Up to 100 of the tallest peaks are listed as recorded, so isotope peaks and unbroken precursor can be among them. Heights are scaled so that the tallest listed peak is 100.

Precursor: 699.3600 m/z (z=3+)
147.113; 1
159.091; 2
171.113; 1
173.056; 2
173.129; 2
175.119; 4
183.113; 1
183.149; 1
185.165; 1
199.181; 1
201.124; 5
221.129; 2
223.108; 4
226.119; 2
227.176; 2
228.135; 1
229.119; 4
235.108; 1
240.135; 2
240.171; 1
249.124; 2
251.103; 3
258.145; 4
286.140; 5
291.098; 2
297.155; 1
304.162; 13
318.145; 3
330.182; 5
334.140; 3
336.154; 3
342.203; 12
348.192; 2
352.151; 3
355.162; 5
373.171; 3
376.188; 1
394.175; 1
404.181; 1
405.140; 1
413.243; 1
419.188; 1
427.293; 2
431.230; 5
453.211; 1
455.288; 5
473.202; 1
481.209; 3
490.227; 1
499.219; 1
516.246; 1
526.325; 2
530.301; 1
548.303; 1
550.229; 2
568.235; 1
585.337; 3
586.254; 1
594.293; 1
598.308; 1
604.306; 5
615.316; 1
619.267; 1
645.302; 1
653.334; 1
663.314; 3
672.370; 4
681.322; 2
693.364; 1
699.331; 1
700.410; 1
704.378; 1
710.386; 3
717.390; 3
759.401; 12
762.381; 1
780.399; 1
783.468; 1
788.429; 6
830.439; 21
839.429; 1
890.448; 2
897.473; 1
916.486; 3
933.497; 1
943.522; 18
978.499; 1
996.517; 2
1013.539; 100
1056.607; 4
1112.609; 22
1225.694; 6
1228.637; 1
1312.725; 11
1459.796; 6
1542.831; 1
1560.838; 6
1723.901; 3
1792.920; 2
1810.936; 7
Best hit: DGISYTFSIVPQALGKDER
Probability: 0.99
Mods: none
Formula: C93H146N24O31
Calculated mass: 2095.0586 Da
Matched intensity: 69%
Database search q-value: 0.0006
Protein: Formate acetyltransferase (pflB, A0A7H8UCN3)
Residues: 666-684
Precursor neutral mass: 2095.058 Da
Stretches of unproven order: D1-G2, G15-K16
Peak assignments:
171.113: int. GI
173.056: b2
173.129: int. IS-CO
175.119: y1
183.113: int. IS-H2O
201.124: int. IS
221.129: int. TF-CO
223.108: int. SY-CO
226.119: int. PQ
235.108: int. FS
249.124: int. TF
251.103: int. SY
258.145: a3
286.140: b3
297.155: int. PQA
304.162: y2
318.145: int. TFS-H2O
330.182: int. FSI-H2O
334.140: int. SYT-H2O
336.154: int. TFS
348.192: int. FSI
352.151: int. SYT
355.162: b4-H2O
373.171: b4
419.188: y3
499.219: int. SYTF
604.306: y5
619.267: b6-H2O
693.364: parent-H2O^3
717.390: y6
788.429: y7
830.439: b16-H2O^2
916.486: y8
996.517: y9-NH3
1013.539: y9
1112.609: y10
1225.694: y11
1312.725: y12
1459.796: y13
1542.831: y14-H2O
1560.838: y14
1723.901: y15
1792.920: b17
1810.936: y16

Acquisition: Source organism: Enterobacter cloacae. Recorded for this sample: strain: ATCC 23355; material: cell lysate; extract: streptavidin enrichment of click-labelled proteins. The sample was digested using trypsin. These spectra were measured on Q Exactive Plus. Note that fragments of known charge are reported as if singly charged.